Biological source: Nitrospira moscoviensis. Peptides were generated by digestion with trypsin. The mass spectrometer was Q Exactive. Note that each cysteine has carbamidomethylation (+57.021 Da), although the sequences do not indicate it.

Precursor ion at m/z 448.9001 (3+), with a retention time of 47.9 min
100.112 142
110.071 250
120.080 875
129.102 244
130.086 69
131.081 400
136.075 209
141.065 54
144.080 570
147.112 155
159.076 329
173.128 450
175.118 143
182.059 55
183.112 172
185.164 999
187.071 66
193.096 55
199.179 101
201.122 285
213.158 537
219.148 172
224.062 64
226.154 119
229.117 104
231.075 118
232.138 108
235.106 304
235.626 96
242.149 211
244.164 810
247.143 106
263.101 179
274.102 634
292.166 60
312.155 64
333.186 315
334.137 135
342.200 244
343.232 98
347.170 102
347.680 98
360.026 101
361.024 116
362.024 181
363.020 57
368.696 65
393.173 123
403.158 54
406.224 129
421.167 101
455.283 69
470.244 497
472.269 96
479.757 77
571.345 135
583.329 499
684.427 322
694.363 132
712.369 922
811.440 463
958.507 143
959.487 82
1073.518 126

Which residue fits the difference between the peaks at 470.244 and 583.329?
Peak-to-peak difference 113.085; matches leucine or isoleucine (L/I), residue mass 113.084.

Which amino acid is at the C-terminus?
Arginine (R).

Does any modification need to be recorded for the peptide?
Modifications to report: none.

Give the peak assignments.
175.118 y1 | 232.138 y2 | 333.186 y3 | 470.244 y4 | 235.626 y4++ | 583.329 y5 | 292.166 y5++ | 712.369 y6 | 811.440 y7 | 406.224 y7++ | 958.507 y8 | 479.757 y8++ | 201.122 b2 | 694.363 y6-H2O | 347.680 y6-H2O++ | 183.112 b2-H2O | 173.128 a2 | 244.164 a3 | 131.081 int(SA-CO) | 141.065 int(SA-H2O) | 159.076 int(SA) | 187.071 int(AD) | 219.148 int(FV-CO) | 229.117 int(VE) | 235.106 int(DF-CO) | 247.143 int(FV) | 263.101 int(DF) | 274.102 int(SAD) | 334.137 int(ADF) | 342.200 int(VEL) | 421.167 int(SADF) | 110.071 H immonium | 120.080 F immonium

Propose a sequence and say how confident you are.
ISADFVELHTGR
Confidence: very strong, 99%

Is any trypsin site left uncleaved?
None present.

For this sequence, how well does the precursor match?
The error is -3.6 ppm relative to the theoretical m/z of 448.9017.